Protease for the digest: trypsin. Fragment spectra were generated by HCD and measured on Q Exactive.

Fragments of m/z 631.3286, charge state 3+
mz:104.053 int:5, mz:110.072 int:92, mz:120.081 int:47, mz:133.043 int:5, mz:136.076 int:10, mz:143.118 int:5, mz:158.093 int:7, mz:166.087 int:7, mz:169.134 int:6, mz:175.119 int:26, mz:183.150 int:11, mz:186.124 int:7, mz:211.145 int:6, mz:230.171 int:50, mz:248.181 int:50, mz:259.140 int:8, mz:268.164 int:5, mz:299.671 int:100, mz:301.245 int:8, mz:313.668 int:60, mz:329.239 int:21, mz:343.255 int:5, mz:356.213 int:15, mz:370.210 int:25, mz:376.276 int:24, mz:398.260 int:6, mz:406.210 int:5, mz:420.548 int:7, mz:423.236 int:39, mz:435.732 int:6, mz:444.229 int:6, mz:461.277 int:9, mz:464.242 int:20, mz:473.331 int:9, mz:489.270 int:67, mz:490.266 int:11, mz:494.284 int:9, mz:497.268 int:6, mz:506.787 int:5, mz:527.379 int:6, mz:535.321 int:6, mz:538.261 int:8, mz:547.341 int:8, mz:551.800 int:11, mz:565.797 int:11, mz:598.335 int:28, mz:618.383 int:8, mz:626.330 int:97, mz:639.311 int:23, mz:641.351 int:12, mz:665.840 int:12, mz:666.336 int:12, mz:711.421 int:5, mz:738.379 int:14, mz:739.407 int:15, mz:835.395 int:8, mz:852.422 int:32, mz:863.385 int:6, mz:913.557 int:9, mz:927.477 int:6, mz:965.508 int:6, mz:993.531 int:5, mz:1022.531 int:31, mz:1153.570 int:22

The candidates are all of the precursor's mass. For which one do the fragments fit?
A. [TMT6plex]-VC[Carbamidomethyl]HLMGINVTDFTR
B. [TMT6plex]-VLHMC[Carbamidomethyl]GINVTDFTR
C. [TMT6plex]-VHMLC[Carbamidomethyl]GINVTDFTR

A, [TMT6plex]-VC[Carbamidomethyl]HLMGINVTDFTR. Matching the b and y ions to the spectrum gives 18 for A, 12 for B and 12 for C.

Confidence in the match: very strong, 99%
Marked peaks: 104.053 (immonium M), 110.072 (immonium H), 120.081 (immonium F), 133.043 (immonium C(cam)), 158.093 (y1-NH3), 175.119 (y1), 230.171 (cleaved tag), 259.140 (y2-NH3), 301.245 (a1), 313.668 (b3++), 329.239 (b1), 370.210 (b4++), 406.210 (y3-NH3), 423.236 (y3), 435.732 (b5++), 461.277 (a2), 464.242 (b6++), 489.270 (b2), 538.261 (y4), 598.335 (a3), 626.330 (b3), 639.311 (y5), 711.421 (a4), 738.379 (y6), 739.407 (b4), 835.395 (y7-NH3), 852.422 (y7), 927.477 (b6), 965.508 (y8), 1022.531 (y9), 1153.570 (y10)